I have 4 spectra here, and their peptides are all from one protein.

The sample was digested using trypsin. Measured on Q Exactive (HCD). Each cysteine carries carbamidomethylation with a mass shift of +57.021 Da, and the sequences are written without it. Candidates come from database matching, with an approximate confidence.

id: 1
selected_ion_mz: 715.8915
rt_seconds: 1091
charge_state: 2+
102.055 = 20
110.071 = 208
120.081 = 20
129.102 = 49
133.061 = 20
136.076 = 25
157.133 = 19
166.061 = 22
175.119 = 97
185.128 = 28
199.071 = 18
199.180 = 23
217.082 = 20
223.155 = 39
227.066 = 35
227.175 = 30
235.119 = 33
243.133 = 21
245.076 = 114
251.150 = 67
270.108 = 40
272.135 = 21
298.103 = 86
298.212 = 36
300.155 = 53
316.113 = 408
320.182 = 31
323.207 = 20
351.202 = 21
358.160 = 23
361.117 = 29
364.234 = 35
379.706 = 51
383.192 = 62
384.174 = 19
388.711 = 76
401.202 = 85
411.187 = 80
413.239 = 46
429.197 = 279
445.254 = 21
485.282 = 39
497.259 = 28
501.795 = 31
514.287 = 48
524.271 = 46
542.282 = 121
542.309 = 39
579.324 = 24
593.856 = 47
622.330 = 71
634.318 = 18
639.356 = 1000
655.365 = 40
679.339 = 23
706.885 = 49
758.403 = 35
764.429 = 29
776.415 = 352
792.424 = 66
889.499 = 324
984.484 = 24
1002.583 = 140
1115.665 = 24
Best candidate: EDALILHPGPVNR
ID confidence: confident
Fragment matches: 102.055 a1, 110.071 immonium H, 157.133 int AL-CO, 175.119 y1, 185.128 int AL, 199.180 int LI-CO, 217.082 a2, 223.155 int LH-CO, 227.066 b2-H2O, 227.175 int LI, 235.119 int HP, 245.076 b2, 251.150 int LH, 272.135 y2-NH3, 298.103 b3-H2O, 298.212 int ALI, 300.155 int DAL, 316.113 b3, 320.182 y6^2, 351.202 int PGPV, 364.234 int ILH, 388.711 y7^2, 401.202 a4, 411.187 b4-H2O, 413.239 int DALI, 429.197 b4, 445.254 y8^2, 485.282 y4, 501.795 y9^2, 514.287 a5, 524.271 b5-H2O, 542.282 b5, 542.309 y5, 593.856 y11^2, 622.330 y6-NH3, 639.356 y6, 655.365 b6, 706.885 p-H2O^2, 764.429 a7, 776.415 y7, 792.424 b7, 889.499 y8, 1002.583 y9, 1115.665 y10

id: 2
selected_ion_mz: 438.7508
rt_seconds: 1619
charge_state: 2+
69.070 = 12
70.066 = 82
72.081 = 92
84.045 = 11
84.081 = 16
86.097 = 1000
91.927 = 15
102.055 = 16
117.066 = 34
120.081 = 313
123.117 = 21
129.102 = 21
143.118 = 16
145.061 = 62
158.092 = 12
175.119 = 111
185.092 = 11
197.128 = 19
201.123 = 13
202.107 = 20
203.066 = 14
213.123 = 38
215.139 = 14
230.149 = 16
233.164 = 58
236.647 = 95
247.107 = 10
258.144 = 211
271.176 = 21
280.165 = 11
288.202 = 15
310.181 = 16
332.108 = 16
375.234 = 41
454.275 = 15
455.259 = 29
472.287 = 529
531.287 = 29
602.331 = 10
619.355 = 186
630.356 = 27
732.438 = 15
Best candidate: SGLFPSLR
ID confidence: confident
Fragment matches: 70.066 immonium P, 86.097 immonium L/I, 117.066 a2, 120.081 immonium F, 145.061 b2, 158.092 y1-NH3, 175.119 y1, 185.092 int PS, 201.123 int SL, 230.149 a3, 236.647 y4^2, 258.144 b3, 271.176 y2-NH3, 288.202 y2, 310.181 y5^2, 375.234 y3, 454.275 y4-H2O, 455.259 y4-NH3, 472.287 y4, 602.331 y5-NH3, 619.355 y5, 732.438 y6

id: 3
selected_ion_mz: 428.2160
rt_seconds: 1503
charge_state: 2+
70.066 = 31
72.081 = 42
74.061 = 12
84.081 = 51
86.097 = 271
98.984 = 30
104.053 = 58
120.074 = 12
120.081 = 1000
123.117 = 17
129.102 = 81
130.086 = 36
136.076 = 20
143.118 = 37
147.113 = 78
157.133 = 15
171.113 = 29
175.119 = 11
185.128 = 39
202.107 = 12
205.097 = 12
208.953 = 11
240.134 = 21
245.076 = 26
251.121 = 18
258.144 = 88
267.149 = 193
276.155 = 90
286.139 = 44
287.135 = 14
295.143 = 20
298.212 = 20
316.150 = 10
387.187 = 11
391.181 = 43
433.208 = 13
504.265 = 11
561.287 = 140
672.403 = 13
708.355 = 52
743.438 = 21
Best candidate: FFGLDEK
ID confidence: confident
Fragment matches: 84.081 immonium K-NH3, 86.097 immonium L/I, 120.081 immonium F, 129.102 y1-H2O, 130.086 y1-NH3, 143.118 int GL-CO, 147.113 y1, 171.113 int GL, 205.097 int FG, 245.076 int DE, 258.144 y2-H2O, 267.149 a2, 276.155 y2, 286.139 int GLD, 295.143 b2, 391.181 y3, 433.208 int FGLD, 504.265 y4, 561.287 y5, 708.355 y6

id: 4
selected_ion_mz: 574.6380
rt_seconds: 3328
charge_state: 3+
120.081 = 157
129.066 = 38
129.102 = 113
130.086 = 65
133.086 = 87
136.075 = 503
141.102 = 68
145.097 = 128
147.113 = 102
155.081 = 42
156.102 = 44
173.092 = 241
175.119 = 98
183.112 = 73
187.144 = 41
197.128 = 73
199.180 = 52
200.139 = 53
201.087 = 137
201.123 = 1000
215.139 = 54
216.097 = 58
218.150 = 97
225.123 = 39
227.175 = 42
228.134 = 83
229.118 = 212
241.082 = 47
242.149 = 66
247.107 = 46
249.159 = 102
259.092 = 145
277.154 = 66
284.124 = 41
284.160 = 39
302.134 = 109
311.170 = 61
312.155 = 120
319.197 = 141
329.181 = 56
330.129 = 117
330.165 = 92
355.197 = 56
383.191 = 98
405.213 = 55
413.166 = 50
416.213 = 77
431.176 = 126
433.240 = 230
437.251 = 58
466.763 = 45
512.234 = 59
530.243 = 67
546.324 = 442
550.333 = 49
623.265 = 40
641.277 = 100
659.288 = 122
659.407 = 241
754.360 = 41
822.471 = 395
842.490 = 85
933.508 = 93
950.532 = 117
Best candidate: DLTAEEIQYILNTAK
ID confidence: confident
Fragment matches: 129.102 y1-H2O, 130.086 y1-NH3, 136.075 immonium Y, 145.097 int TA-CO, 147.113 y1, 155.081 int TA-H2O, 173.092 int TA, 187.144 int LT-CO, 197.128 int LT-H2O, 199.180 int IL-CO, 200.139 y2-H2O, 201.087 int AE, 201.123 a2, 215.139 int LT, 216.097 int NT, 218.150 y2, 227.175 int IL, 228.134 int LN, 229.118 b2, 241.082 int EE-H2O, 242.149 int IQ, 249.159 int YI-CO, 259.092 int EE, 277.154 int YI, 284.124 int TAE-H2O, 302.134 int TAE, 311.170 int LNT-H2O, 312.155 b3-H2O, 319.197 y3, 329.181 int LNT, 330.129 int AEE, 330.165 b3, 383.191 b4-H2O, 405.213 int IQY, 416.213 y4-NH3, 431.176 int TAEE, 433.240 y4, 466.763 y8-H2O^2, 512.234 b5-H2O, 530.243 b5, 546.324 y5, 641.277 b6-H2O, 659.288 b6, 659.407 y6, 754.360 b7-H2O, 822.471 y7, 933.508 y8-NH3, 950.532 y8

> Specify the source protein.
Aspartate carbamoyltransferase catalytic subunit (pyrB, A3DE08, Acetivibrio thermocellus).

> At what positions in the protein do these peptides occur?
DLTAEEIQYILNTAK (13-27), SGLFPSLR (231-238), FFGLDEK (243-249), EDALILHPGPVNR (256-268).

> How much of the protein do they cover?
Coverage = 43/312 residues = 14%.